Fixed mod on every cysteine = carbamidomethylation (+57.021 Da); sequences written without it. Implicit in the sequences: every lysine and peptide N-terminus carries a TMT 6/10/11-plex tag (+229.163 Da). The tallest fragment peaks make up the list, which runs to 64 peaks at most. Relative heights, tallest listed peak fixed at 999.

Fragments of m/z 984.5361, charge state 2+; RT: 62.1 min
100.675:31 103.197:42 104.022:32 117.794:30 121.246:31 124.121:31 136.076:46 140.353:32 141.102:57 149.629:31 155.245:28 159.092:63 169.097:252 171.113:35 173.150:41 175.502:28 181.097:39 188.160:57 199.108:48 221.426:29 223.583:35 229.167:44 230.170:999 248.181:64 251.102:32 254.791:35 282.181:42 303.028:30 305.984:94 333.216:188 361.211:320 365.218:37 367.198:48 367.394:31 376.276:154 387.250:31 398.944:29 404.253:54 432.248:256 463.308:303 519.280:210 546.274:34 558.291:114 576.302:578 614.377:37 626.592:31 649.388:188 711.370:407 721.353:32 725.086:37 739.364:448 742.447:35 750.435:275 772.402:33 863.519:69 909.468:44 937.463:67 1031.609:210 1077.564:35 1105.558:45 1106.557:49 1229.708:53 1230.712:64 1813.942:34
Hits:
1) MASGYPTPAITWSK: near certain, 99%
Mods: only the fixed ones; Chemical formula: C85[13C]8H144N18[15N]2O24S; Calculated mass: 1967.0592 Da; Mass error: -0.8 ppm; Explained intensity: 83%; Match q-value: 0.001; Protein's organism: Mus musculus; Observed mass: 1967.058 Da; Peptide ends: one end was not made by the enzyme; Residues whose order the peaks leave open: P6-T7, P8-A9
Fragment matches:
ion	m/z
Y immonium	136.076
int. PA-CO	141.102
W immonium	159.092
int. PA	169.097
int. PT-CO	171.113
int. PT-H2O	181.097
int. PT	199.108
tag ion	230.170
int. PAI	282.181
a1	333.216
b1	361.211
int. PTPA	367.198
y1	376.276
a2	404.253
b2	432.248
y2	463.308
b3	519.280
b4-H2O	558.291
b4	576.302
y3	649.388
a5	711.370
b5-H2O	721.353
b5	739.364
y4	750.435
y5	863.519
a7	909.468
b7	937.463
y7	1031.609
a9	1077.564
b9	1105.558
b9 13C	1106.557
y9	1229.708
y9 13C	1230.712

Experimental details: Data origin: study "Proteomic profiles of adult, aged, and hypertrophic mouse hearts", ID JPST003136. The material is from Mus musculus. The study examines how protein isoform usage in the mouse heart changes with age and with isoproterenol-induced pathological hypertrophy, compared with the fetal gene program. Adult and aged mice of both sexes received saline or isoproterenol by osmotic pump for 7 or 14 days. Left ventricle proteomes were multiplexed with TMT 10-plex. Sample details: strain: C57BL/6J; material: heart left ventricle. Peptides were generated by digestion with trypsin. MS instrument: Q Exactive | fragmentation: HCD.